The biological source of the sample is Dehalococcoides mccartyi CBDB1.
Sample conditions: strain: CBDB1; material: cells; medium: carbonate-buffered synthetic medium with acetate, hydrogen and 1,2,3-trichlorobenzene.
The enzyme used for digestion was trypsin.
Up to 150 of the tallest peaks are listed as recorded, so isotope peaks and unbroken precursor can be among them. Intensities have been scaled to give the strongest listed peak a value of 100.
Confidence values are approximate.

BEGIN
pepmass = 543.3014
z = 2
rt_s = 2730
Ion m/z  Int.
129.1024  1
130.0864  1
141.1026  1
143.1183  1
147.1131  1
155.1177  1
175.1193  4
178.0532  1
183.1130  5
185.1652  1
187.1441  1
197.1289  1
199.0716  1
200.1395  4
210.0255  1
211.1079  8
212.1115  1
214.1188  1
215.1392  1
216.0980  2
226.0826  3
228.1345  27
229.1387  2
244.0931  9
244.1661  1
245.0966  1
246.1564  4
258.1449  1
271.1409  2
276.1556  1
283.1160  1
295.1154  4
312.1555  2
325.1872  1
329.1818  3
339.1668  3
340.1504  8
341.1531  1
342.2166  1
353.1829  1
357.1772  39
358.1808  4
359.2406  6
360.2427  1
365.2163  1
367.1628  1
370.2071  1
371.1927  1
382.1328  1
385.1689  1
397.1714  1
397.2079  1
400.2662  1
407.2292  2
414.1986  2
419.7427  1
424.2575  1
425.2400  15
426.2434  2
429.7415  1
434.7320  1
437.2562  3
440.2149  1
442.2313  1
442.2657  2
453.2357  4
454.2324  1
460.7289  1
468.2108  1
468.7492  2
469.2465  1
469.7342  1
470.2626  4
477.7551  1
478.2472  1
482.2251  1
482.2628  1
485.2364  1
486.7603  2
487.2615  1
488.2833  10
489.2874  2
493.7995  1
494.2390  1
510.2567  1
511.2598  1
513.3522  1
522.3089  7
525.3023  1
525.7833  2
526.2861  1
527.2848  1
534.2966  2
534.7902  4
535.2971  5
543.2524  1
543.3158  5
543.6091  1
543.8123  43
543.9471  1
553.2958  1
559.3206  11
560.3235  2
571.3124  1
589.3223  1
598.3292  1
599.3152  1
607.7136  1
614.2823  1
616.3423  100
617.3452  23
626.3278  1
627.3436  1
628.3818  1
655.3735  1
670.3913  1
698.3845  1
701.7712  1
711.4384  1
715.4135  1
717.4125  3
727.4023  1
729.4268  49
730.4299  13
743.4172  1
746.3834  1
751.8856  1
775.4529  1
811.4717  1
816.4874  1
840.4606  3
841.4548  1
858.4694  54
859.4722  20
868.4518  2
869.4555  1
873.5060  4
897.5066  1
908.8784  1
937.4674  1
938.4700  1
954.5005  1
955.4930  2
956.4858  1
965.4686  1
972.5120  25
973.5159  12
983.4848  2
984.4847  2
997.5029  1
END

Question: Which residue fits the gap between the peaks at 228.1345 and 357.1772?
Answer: The gap comes to 129.0427. The residue that fits is glutamate (E), residue mass 129.0426.

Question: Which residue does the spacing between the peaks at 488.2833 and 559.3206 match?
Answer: Subtraction gives 71.0373, which matches the residue mass of alanine (A) (71.0371).

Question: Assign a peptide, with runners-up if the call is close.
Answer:
  INELGAEIAR (99%)

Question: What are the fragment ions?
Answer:
y1	175.1193
a2	200.1395
b2-NH3	211.1079
b2-NH3 13C	212.1115
internal NE-CO	216.0980
internal NE-H2O	226.0826
b2	228.1345
b2 13C	229.1387
internal NE	244.0931
internal NE 13C	245.0966
y2	246.1564
a3	329.1818
b3-H2O	339.1668
b3-NH3	340.1504
b3-NH3 13C	341.1531
y3-NH3	342.2166
b3	357.1772
b3 13C	358.1808
y3	359.2406
y3 13C	360.2427
y7++	365.2163
internal ELGA	371.1927
internal NELG	414.1986
y8++	429.7415
a4	442.2657
b4-NH3	453.2357
b4	470.2626
y9-H2O++	477.7551
y9-NH3++	478.2472
y9++	486.7603
y9++ 13C	487.2615
y4	488.2833
y4 13C	489.2874
b5-NH3	510.2567
b5	527.2848
p-H2O++	534.2966
p-NH3++	534.7902
p-NH3++ 13C	535.2971
y5	559.3206
y5 13C	560.3235
y6-NH3	599.3152
y6	616.3423
y6 13C	617.3452
y7	729.4268
y7 13C	730.4299
y8	858.4694
y8 13C	859.4722
y9-H2O	954.5005
y9-NH3	955.4930
y9	972.5120
y9 13C	973.5159

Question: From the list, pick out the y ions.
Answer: y1, y2, y3, y4, y5, y6, y7, y8 and y9.

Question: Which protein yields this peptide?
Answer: Tubulin-like protein CetZ (cetZ, A0A916NUN7), residues 77 to 86.

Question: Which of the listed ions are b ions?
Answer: b2, b3, b4 and b5.

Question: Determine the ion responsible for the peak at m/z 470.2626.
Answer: That's b4 at m/z 470.2626, in other words the first 4 residues (INEL), charge 1+.